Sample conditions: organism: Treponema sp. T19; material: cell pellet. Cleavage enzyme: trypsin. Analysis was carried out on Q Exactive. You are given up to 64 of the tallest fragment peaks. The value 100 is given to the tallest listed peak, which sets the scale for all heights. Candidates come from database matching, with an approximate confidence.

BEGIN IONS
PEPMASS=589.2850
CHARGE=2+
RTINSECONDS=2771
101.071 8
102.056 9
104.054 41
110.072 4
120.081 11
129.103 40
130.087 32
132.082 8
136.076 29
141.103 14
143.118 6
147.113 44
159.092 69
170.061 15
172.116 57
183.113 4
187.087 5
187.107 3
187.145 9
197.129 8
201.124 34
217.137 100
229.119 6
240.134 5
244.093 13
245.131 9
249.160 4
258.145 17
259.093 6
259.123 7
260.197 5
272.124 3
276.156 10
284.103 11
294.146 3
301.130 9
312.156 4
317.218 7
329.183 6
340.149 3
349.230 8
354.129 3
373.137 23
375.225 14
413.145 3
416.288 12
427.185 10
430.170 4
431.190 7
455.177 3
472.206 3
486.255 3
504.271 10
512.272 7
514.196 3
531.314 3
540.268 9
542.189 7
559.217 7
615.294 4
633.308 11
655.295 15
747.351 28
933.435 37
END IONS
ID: MLWNEEVEK
How sure: 99%
Matched intensity: 64% | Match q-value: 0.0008 | Precursor neutral mass: 1176.555 Da | Order not fixed by the main ion series: M1-L2
Peak annotations: y1 (147.11), y2 (276.16), y3 (375.23), y4 (504.27), y5 (633.31), y6 (747.35), y7 (933.44), b2 (245.13), y1-H2O (129.10), y1-NH3 (130.09), y2-H2O (258.15), y4-H2O (486.26), y5-H2O (615.29), a2 (217.14), internal EV-CO (201.12), internal EV (229.12), internal NE (244.09), internal EE (259.09), internal WN (301.13), internal NEE (373.14), internal WNE (430.17), internal NEEV (472.21), internal WNEE (559.22), E immonium (102.06), M immonium (104.05), W immonium (159.09)